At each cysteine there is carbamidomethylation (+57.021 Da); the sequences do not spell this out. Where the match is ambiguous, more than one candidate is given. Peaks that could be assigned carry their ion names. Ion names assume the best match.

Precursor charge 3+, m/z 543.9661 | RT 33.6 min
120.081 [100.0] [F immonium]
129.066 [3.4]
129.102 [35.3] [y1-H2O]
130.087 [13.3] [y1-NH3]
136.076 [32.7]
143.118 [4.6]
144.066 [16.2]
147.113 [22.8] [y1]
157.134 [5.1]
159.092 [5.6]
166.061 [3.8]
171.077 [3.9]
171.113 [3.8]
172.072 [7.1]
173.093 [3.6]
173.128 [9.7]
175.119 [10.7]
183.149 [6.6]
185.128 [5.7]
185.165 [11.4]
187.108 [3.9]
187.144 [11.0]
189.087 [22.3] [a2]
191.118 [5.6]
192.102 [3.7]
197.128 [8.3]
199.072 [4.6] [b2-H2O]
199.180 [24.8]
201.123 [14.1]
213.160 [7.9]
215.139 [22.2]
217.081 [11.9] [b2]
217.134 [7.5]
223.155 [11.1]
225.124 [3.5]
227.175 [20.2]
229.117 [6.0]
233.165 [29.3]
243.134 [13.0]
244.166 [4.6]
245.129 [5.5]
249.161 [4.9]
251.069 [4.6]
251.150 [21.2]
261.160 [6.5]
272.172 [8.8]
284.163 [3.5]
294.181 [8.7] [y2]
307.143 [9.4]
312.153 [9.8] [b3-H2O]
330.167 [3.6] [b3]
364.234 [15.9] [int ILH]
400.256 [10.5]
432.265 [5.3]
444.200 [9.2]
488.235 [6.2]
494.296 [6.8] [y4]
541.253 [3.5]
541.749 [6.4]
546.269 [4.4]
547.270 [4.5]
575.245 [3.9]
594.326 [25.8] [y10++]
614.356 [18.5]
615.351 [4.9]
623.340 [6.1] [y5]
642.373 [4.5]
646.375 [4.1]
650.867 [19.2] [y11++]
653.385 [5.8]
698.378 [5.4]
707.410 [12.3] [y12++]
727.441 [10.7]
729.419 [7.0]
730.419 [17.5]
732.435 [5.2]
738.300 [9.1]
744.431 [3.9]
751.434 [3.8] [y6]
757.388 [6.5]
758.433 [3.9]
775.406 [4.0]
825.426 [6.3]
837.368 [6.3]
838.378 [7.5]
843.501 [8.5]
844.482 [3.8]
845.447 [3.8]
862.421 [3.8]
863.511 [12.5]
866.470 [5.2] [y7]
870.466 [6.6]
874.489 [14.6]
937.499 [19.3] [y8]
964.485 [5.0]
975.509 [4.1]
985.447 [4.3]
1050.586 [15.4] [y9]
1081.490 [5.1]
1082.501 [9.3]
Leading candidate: DTILHIADKESLFK - confident, 99%
PTMs: none
Molecular formula: C74H120N18O23
Calculated mass: 1628.8774 Da
Intensity explained: 35%
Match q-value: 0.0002

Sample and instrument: Sample species: Pocillopora acuta. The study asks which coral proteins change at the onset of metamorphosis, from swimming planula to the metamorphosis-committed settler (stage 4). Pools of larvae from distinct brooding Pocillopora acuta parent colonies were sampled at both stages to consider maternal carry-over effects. Sample details: material: whole larvae (pool of 10); time: stage 4 settler. Protease for the digest: trypsin. Acquired on Q Exactive HF with HCD.